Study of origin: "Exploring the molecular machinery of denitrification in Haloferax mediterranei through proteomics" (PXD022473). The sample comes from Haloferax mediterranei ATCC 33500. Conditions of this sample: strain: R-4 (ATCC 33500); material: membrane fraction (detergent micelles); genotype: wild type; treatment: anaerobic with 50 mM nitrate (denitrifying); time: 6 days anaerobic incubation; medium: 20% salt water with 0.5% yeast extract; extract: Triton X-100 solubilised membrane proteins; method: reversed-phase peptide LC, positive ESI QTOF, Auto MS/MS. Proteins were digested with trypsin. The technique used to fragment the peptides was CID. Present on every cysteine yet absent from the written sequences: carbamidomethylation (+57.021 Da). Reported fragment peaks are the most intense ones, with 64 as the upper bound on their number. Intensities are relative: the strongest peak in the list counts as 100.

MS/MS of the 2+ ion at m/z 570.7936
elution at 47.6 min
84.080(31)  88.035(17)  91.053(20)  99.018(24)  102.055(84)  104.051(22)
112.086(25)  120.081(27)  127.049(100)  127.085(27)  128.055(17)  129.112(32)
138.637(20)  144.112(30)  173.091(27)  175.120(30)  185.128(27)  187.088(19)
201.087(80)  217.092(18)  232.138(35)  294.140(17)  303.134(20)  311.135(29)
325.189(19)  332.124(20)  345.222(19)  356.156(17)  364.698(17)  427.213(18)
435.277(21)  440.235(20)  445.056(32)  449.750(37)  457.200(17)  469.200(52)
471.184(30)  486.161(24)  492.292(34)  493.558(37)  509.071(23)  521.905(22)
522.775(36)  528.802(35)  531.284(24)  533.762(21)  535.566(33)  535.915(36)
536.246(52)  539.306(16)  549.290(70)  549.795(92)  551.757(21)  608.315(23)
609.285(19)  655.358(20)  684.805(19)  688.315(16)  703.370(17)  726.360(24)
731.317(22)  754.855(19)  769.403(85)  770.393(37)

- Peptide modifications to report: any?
  Yes, list carbamylation on K3.

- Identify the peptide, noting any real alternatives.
  AEK[Carbamyl]NYFLGR, 90%

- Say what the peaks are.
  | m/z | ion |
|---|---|
| 102.055 | imm E |
| 112.086 | imm R-NH3 |
| 120.081 | imm F |
| 129.112 | imm R |
| 173.091 | a(2) |
| 175.120 | y(1) |
| 201.087 | b(2) |
| 232.138 | y(2) |
| 345.222 | y(3) |
| 469.200 | b(4)-NH3 |
| 492.292 | y(4) |
| 655.358 | y(5) |
| 769.403 | y(6) |

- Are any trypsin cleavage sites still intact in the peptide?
  None.

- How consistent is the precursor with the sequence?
  Compared with the calculated m/z (570.7935), the error amounts to +0.3 ppm.